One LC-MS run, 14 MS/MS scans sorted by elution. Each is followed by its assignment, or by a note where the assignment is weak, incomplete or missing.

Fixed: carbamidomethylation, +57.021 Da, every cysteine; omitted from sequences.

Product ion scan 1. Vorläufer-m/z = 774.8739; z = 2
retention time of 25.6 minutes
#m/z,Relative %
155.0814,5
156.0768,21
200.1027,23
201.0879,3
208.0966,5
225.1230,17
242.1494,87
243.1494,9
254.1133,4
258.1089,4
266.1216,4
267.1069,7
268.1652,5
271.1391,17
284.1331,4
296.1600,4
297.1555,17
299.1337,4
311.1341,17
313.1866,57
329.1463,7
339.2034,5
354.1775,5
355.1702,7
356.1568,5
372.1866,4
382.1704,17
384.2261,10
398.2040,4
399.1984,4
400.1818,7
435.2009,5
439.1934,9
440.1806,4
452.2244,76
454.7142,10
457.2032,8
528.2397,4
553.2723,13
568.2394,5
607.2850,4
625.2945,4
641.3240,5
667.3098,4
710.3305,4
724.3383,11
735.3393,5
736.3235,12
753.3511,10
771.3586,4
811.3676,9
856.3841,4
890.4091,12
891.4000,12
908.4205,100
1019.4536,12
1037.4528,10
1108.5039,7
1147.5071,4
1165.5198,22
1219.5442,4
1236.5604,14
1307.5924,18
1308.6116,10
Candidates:
  LQAAGAEPSGNTPAQH, 0.99
Modifications: none | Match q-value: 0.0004 | Protein's organism: Cupriavidus metallidurans | Observed mass: 1547.733 Da
Labelled peaks:
- 156.08: y1+
- 200.10: int QA
- 201.09: int AE
- 225.12: b2-NH3+
- 242.15: b2+
- 258.11: int GAE
- 267.11: y2-NH3+
- 271.14: int QAA
- 284.13: y2+
- 296.16: b3-NH3+
- 297.16: int PAQ
- 313.19: b3+
- 329.15: int AGAE
- 355.17: y3+
- 356.16: int PSGN
- 384.23: b4+
- 398.20: int TPAQ
- 435.20: y4-NH3+
- 452.22: y4+
- 454.71: y9++
- 457.20: int PSGNT
- 553.27: y5+
- 641.32: b7+
- 667.31: y6+
- 724.34: y7+
- 811.37: y8+
- 890.41: y9-H2O+
- 891.40: y9-NH3+
- 908.42: y9+
- 1019.45: y10-H2O+
- 1037.45: y10+
- 1108.50: y11+
- 1147.51: y12-H2O+
- 1165.52: y12+
- 1219.54: y13-NH3+
- 1236.56: y13+
- 1307.59: y14+

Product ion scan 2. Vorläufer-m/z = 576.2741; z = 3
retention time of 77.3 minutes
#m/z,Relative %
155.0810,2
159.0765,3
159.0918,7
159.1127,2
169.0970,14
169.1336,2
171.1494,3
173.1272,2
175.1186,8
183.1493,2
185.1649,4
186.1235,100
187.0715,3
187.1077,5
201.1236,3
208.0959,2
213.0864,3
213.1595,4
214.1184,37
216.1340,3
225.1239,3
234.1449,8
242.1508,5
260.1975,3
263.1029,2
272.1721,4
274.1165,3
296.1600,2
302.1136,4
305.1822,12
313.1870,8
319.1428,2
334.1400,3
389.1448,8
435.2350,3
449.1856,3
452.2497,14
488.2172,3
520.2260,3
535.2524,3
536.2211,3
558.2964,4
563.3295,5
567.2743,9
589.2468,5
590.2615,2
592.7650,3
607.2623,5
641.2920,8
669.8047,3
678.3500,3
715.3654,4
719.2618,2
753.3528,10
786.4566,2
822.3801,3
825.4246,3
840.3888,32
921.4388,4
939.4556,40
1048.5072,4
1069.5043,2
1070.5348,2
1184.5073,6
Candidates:
  LQFGPN(deam)EDFDKYPR, 0.90
Modifications: deamidation on N6 | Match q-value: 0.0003 | Protein's organism: Cupriavidus metallidurans | Observed mass: 1725.800 Da
Labelled peaks:
- 175.12: y1+
- 225.12: b2-NH3+
- 242.15: b2+
- 272.17: y2+
- 435.24: y3+
- 535.25: y8++
- 563.33: y4+
- 592.77: y9++
- 641.29: y10++
- 669.80: y11++
- 678.35: y5+
- 825.42: y6+
- 1069.50: y8+

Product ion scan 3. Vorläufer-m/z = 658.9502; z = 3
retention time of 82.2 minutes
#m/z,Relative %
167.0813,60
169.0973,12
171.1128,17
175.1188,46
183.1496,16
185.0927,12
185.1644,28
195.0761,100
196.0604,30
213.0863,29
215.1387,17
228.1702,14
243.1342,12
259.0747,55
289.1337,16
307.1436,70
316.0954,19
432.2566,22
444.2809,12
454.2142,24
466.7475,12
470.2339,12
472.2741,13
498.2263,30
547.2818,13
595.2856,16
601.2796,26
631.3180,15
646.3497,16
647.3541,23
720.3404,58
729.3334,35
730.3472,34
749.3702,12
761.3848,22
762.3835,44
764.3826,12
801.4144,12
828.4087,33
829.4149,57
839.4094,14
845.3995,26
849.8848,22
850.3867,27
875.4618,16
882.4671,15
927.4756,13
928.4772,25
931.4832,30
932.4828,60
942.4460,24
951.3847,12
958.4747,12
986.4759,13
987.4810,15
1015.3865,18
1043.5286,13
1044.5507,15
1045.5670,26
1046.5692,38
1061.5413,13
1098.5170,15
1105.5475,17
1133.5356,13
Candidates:
  EM(ox)GSDPDREPPFFFCK, 0.90
Modifications: oxidation on M2 | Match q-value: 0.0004 | Protein's organism: Cupriavidus metallidurans | Observed mass: 1973.829 Da
Labelled peaks:
- 213.09: b2-CH4SO+
- 259.07: b2-H2O+
- 289.13: y2-H2O+
- 307.14: y2+
- 316.10: b3-H2O+
- 454.21: y3+
- 498.23: int PDRE
- 595.29: int PDREP
- 601.28: y4+
- 720.34: y11++
- 845.40: y6+
- 849.88: y14++
- 850.39: y14++ 13C
- 942.45: y7+
- 1015.39: b9-H2O+

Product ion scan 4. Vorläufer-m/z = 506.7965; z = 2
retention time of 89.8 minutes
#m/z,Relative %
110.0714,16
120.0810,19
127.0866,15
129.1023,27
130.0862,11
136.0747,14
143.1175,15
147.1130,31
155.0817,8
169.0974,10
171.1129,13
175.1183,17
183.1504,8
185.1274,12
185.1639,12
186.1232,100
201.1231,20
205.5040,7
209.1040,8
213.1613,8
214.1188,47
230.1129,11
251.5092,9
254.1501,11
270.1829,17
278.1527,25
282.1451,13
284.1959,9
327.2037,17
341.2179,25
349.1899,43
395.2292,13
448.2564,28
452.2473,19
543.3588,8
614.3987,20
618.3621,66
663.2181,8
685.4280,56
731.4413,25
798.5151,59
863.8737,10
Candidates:
  (pyro)-EAVLGLVAMK, 0.75
  something unlisted, 0.25
Observed mass: 1011.578 Da
Labelled peaks:
- 129.10: y1-H2O+
- 130.09: y1-NH3+
- 147.11: y1+
- 155.08: a2+
- 254.15: a3+
- 270.18: int VLG
- 278.15: y2+
- 282.15: b3+
- 284.20: int AVL
- 341.22: int AVLG
- 349.19: y3+
- 395.23: b4+
- 448.26: y4+
- 452.25: b5+
- 618.36: y6+
- 731.44: y7+

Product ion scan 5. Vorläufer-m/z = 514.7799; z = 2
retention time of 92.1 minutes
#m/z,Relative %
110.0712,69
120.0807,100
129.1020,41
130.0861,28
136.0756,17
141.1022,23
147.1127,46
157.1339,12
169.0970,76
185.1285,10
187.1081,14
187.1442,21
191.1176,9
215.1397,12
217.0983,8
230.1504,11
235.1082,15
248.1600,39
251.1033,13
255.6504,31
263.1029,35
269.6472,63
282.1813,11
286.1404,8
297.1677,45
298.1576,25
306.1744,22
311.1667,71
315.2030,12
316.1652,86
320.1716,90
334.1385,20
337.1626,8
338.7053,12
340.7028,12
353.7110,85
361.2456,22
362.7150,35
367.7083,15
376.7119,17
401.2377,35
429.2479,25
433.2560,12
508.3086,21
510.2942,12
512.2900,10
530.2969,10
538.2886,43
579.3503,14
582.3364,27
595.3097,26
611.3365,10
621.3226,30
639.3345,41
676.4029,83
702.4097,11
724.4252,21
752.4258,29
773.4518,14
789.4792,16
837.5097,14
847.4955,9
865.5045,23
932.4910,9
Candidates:
  FDAIAAGHVK, 0.50
  something unlisted, 0.50
Observed mass: 1027.545 Da
Labelled peaks:
- 110.07: imm(H)
- 120.08: imm(F)
- 129.10: y1-H2O+
- 130.09: y1-NH3+
- 147.11: y1+
- 235.11: a2+
- 263.10: b2+
- 334.14: b3+
- 582.34: y6+

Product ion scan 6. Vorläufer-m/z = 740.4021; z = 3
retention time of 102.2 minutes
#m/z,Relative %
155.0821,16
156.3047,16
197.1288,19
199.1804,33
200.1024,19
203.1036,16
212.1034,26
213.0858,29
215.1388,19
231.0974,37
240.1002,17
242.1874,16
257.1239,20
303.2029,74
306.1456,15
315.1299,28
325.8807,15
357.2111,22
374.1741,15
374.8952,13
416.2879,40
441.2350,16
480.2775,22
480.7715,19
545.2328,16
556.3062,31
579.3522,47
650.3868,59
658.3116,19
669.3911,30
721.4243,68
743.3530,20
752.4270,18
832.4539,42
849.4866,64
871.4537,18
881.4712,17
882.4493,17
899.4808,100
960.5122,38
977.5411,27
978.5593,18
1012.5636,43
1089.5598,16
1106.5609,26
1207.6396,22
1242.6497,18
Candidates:
  KLN(deam)AQLTELTEQQAAYIGVK, 0.95
Modifications: deamidation on N3 | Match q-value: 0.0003 | Protein's organism: Cupriavidus metallidurans | Observed mass: 2218.184 Da
Labelled peaks:
- 197.13: int LT-H2O
- 200.10: int AQ
- 203.10: int TE-CO
- 213.09: int TE-H2O
- 215.14: int LT
- 231.10: int TE
- 242.19: b2+
- 257.12: int QQ
- 303.20: y3+
- 306.15: int AAY
- 315.13: int N(deam)AQ
- 357.21: b3+
- 416.29: y4+
- 441.24: b8-H2O++
- 556.31: b5+
- 579.35: y5+
- 650.39: y6+
- 669.39: b6+
- 721.42: y7+
- 752.43: b7-H2O+
- 832.45: y15++
- 849.49: y8+
- 881.47: b8-H2O+
- 882.45: b8-NH3+
- 899.48: b8+
- 960.51: y9-NH3+
- 977.54: y9+
- 1012.56: b9+
- 1089.56: y10-NH3+
- 1207.64: y11+
- 1242.65: b11+

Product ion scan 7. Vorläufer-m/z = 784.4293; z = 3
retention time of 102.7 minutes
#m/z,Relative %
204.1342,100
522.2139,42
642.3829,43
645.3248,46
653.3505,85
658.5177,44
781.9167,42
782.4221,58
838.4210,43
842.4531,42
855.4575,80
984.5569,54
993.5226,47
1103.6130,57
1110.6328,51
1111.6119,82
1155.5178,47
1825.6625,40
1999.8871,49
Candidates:
  VRDVIALSQ(deam)QHGISGFPVLEGK, 0.45
  VRDVIALSQQ(deam)HGISGFPVLEGK, 0.40
  something unlisted, 0.15
The peaks do not settle the modification site.
Protein's organism: Cupriavidus metallidurans | Observed mass: 2350.266 Da
Labelled peaks, assuming the first:
- 204.13: y2+
- 642.38: y6+
- 653.35: b12++
- 781.92: b15++
- 782.42: b15++ 13C
- 855.46: b16++
- 1103.61: y11+
- 1111.61: b10+

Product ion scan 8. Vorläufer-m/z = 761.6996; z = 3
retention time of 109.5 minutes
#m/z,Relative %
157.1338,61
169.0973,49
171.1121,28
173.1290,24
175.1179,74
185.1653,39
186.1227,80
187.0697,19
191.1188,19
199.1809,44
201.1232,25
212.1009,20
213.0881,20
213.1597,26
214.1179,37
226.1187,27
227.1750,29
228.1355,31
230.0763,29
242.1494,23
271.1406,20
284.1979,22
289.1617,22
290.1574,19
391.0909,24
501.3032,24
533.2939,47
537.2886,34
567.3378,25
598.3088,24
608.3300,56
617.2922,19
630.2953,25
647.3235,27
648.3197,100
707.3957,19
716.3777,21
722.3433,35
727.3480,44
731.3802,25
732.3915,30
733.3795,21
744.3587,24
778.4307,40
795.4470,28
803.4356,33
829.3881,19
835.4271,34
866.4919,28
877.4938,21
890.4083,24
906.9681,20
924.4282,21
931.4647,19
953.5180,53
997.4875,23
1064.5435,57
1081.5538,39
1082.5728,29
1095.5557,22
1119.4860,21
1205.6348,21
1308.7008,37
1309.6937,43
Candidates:
  HTM(ox)VLEYNN(deam)VTQLEEAFAR with an M+1 precursor, 0.40
  HTM(ox)VLEYN(deam)NVTQLEEAFAR with an M+1 precursor, 0.25
  something unlisted, 0.35
Observed mass: 2282.077 Da (M+1 peak)
Labelled peaks, assuming the first:
- 175.12: y1+
- 598.31: b5+
- 722.34: y6+
- 727.35: b6+
- 835.43: y7+
- 890.41: b7+
- 1064.54: y9+
- 1119.49: b9+

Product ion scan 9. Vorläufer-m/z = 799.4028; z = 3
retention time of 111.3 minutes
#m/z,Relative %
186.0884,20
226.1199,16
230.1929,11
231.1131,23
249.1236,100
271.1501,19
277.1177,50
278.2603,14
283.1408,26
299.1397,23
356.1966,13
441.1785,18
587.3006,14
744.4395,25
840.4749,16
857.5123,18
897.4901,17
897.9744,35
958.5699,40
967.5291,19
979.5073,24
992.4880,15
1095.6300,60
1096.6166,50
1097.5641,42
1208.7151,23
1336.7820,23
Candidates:
  EFYYN(deam)DAGVQIHTLAISVQAR, 0.75
  EFYYNDAGVQ(deam)IHTLAISVQAR, 0.10
  something unlisted, 0.15
Protein's organism: Cupriavidus metallidurans | Observed mass: 2395.187 Da
Labelled peaks, assuming the first:
- 249.12: a2+
- 277.12: b2+
- 356.20: int AGVQ
- 744.44: y7+
- 857.51: y8+
- 897.49: y17++
- 958.57: y9+
- 1095.63: y10+
- 1208.72: y11+
- 1336.78: y12+

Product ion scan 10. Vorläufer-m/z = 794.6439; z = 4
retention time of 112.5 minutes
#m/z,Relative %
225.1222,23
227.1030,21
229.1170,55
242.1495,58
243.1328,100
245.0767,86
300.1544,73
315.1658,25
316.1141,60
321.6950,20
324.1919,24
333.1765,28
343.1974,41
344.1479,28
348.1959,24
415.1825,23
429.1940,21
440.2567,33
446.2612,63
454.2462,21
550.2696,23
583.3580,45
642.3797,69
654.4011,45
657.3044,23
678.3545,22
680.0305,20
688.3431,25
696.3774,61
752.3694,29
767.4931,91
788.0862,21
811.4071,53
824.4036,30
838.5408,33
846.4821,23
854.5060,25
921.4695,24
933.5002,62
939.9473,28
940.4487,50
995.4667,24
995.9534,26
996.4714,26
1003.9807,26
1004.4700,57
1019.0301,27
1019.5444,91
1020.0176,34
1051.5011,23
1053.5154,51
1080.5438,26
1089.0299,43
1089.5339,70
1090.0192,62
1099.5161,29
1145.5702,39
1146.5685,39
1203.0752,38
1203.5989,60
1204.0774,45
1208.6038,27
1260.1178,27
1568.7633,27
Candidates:
  ELVDEALDLAVQERPELADQEDAGQHGVK with an M+1 precursor, 0.90
Modifications: none | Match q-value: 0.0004 | Protein's organism: Cupriavidus metallidurans | Observed mass: 3174.546 Da (M+1 peak)
Labelled peaks:
- 225.12: b2-H2O+
- 243.13: b2+
- 300.15: int ALD
- 316.11: int DEA
- 324.19: b3-H2O+
- 415.18: int VDEA
- 429.19: int DEAL
- 440.26: y4+
- 657.30: b6+
- 696.38: y7+
- 752.37: b7-H2O+
- 811.41: y8+
- 939.95: y17++
- 940.45: y9+
- 995.47: y18-NH3++
- 1003.98: y18++
- 1051.50: y10-NH3+
- 1053.52: y19++
- 1089.03: y20++
- 1089.53: y20++ 13C
- 1145.57: y21++
- 1203.08: y22++

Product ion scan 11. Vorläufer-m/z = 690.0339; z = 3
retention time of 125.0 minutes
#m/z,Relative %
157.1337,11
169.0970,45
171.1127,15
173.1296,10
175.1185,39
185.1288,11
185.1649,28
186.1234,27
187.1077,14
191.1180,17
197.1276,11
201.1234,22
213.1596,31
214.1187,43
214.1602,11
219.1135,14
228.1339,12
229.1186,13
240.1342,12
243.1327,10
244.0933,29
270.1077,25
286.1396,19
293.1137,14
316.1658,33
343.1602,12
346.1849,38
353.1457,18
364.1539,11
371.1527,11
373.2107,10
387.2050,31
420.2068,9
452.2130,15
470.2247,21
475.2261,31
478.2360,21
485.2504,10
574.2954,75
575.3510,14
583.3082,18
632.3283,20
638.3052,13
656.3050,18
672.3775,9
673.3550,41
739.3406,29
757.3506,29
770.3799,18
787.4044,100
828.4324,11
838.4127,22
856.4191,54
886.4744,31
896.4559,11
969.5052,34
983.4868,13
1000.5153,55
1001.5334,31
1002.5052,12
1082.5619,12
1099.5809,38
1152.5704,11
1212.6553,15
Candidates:
  PAFAPGDTVIVNVNVVEGNR, 0.99
Modifications: none | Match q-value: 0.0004 | Protein's organism: Cupriavidus metallidurans | Observed mass: 2067.080 Da
Labelled peaks:
- 169.10: b2+
- 173.13: int TV-CO
- 175.12: y1+
- 185.16: int VI-CO
- 186.12: int VN-CO
- 191.12: int AF-CO
- 201.12: int TV
- 213.16: int VI
- 214.12: int VN
- 219.11: int AF
- 229.12: int VE
- 270.11: int PGD
- 286.14: int VEG
- 316.17: b3+
- 346.18: y3+
- 371.15: int PGDT
- 387.21: b4+
- 470.22: int PGDTV
- 475.23: y4+
- 574.30: y5+
- 583.31: int PGDTVI
- 656.31: b7+
- 673.36: y6+
- 739.34: b8-H2O+
- 757.35: b8+
- 770.38: y7-NH3+
- 787.40: y7+
- 838.41: b9-H2O+
- 856.42: b9+
- 886.47: y8+
- 969.51: b10+
- 983.49: y9-NH3+
- 1000.52: y9+
- 1082.56: y10-NH3+
- 1099.58: y10+
- 1212.66: y11+

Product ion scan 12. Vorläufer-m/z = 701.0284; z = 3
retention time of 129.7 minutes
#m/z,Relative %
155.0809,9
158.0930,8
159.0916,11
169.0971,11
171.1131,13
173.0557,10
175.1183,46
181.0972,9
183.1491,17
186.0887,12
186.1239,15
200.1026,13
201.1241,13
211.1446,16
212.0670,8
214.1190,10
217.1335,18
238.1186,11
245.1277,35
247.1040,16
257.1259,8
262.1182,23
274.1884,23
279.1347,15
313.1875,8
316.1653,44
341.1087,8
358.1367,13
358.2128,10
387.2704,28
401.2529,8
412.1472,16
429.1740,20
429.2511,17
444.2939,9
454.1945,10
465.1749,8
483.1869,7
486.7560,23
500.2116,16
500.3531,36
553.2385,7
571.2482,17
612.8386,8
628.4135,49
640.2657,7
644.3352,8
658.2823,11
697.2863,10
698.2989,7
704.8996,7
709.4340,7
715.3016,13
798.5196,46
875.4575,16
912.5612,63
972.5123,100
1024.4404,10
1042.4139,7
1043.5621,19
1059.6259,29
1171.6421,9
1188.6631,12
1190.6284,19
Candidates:
  N(deam)GGQAAASGPTEFNVAQILVR, 0.90
Modifications: deamidation on N1 | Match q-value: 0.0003 | Protein's organism: Cupriavidus metallidurans | Observed mass: 2100.063 Da
Labelled peaks:
- 155.08: int GP
- 158.09: y1-NH3+
- 171.11: int VA
- 173.06: b2+
- 175.12: y1+
- 186.09: int GQ
- 186.12: int NV-CO
- 200.10: int QA
- 212.07: b3-H2O+
- 214.12: int NV
- 257.13: int GQA
- 262.12: int FN
- 274.19: y2+
- 313.19: int AQI
- 341.11: b4-NH3+
- 358.14: b4+
- 387.27: y3+
- 412.15: b5-NH3+
- 429.17: b5+
- 483.19: b6-NH3+
- 500.21: b6+
- 500.35: y4+
- 553.24: b7-H2O+
- 571.25: b7+
- 628.41: y5+
- 640.27: b8-H2O+
- 658.28: b8+
- 697.29: b9-H2O+
- 715.30: b9+
- 798.52: y7+
- 912.56: y8+
- 1024.44: b12-H2O+
- 1059.63: y9+
- 1171.64: y10-NH3+
- 1188.66: y10+

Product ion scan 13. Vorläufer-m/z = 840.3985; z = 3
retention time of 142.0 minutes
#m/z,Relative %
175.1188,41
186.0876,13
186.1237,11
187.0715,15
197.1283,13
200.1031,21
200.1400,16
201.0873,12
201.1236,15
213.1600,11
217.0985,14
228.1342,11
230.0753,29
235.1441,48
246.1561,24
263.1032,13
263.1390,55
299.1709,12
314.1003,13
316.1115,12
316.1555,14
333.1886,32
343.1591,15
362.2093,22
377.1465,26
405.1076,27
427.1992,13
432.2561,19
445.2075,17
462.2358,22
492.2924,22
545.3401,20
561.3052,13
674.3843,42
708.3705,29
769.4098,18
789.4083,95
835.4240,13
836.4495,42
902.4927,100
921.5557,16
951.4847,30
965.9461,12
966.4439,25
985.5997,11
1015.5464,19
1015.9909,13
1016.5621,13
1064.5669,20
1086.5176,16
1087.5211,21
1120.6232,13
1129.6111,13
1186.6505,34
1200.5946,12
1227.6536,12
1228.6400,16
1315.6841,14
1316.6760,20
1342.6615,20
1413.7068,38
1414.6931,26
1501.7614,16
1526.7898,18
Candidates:
  FN(deam)NLVDCEIADYLDKTDFVAR, 0.85
  something unlisted, 0.15
Modifications: deamidation on N2 | Protein's organism: Cupriavidus metallidurans | Observed mass: 2518.174 Da
Labelled peaks:
- 175.12: y1+
- 246.16: y2+
- 263.10: b2+
- 343.16: int N(deam)NL
- 377.15: b3+
- 405.11: int DCE
- 492.29: y4+
- 708.37: y6+
- 836.45: y7+
- 951.48: y8+
- 965.95: y16++
- 966.44: y16++ 13C
- 1064.57: y9+
- 1227.65: y10+
- 1342.66: y11+
- 1413.71: y12+
- 1526.79: y13+

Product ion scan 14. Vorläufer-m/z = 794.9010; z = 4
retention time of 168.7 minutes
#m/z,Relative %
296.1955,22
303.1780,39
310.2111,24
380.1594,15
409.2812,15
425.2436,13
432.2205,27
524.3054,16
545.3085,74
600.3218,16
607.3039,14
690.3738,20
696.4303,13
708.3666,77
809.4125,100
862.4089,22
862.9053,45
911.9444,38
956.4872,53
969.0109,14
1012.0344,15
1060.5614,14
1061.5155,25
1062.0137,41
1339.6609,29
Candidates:
  VPVIN(deam)GLTNEYHPCQVLADVFTYIEQR, 0.75
  VPVINGLTN(deam)EYHPCQVLADVFTYIEQR, 0.05
  something unlisted, 0.20
The peaks do not settle the modification site.
Protein's organism: Cupriavidus metallidurans | Observed mass: 3175.575 Da
Labelled peaks, assuming the first:
- 296.20: b3+
- 303.18: y2+
- 310.21: int PVI
- 409.28: b4+
- 432.22: y3+
- 524.31: b5+
- 545.31: y4+
- 708.37: y5+
- 809.41: y6+
- 862.41: b15++
- 862.91: b15++ 13C
- 911.94: b16++
- 956.49: y7+
- 1061.52: b19++
- 1062.01: b19++ 13C

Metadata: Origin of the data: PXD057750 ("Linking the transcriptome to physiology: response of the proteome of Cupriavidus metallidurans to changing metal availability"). organism=Cupriavidus metallidurans CH34. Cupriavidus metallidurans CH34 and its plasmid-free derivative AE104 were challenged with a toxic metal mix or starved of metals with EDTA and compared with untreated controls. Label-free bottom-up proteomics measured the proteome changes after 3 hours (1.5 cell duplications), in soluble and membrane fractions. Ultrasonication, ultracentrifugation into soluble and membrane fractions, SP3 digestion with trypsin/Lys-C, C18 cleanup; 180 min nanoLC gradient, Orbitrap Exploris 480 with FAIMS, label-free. Sample details: medium: Tris-buffered mineral salt medium with sodium gluconate. The digesting enzyme was trypsin. MS/MS on Orbitrap Exploris 480, fragmentation by HCD.